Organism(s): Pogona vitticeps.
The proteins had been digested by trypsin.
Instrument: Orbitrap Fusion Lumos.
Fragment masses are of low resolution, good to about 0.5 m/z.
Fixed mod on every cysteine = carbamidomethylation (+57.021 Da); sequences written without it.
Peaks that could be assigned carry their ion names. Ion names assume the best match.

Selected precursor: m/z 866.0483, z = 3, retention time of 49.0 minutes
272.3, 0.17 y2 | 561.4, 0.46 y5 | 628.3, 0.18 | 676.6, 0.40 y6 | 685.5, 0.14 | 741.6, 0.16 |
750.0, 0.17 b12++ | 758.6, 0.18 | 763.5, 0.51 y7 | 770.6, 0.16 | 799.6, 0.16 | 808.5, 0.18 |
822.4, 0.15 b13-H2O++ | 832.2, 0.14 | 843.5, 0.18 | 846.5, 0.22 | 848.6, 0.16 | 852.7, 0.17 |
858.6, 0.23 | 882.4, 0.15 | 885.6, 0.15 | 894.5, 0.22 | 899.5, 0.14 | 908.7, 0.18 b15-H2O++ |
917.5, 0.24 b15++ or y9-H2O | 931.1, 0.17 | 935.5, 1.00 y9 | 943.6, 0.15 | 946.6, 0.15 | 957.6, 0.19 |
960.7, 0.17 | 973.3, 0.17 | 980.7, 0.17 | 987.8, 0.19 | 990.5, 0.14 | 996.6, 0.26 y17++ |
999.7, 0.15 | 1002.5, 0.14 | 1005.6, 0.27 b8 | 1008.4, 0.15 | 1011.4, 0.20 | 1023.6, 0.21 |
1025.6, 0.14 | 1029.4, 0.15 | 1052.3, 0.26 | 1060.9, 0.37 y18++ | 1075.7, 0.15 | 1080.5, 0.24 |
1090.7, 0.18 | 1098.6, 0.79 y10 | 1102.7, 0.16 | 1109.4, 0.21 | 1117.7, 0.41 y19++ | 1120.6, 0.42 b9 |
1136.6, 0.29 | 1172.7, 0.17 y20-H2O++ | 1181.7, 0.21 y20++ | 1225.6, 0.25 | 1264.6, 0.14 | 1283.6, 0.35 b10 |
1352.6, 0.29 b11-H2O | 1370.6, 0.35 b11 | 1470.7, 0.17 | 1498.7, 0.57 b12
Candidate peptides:
#1 FSQLEERDDYSQYATSDSAMPR (99%)
Molecular formula: C109H162N30O42S
Monoisotopic mass: 2595.1184 Da
Explained intensity: 50%
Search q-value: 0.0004
From protein: Regulating synaptic membrane exocytosis protein 2 isoform X41 (RIMS2, A0ABM5GCG5)
Position in protein: 274-295
Taxon: Pogona vitticeps
Measured neutral mass: 2595.123 Da
Residues the ladder does not order: F1-S2, E6-D8, A14-T15, S18-M20, P21-R22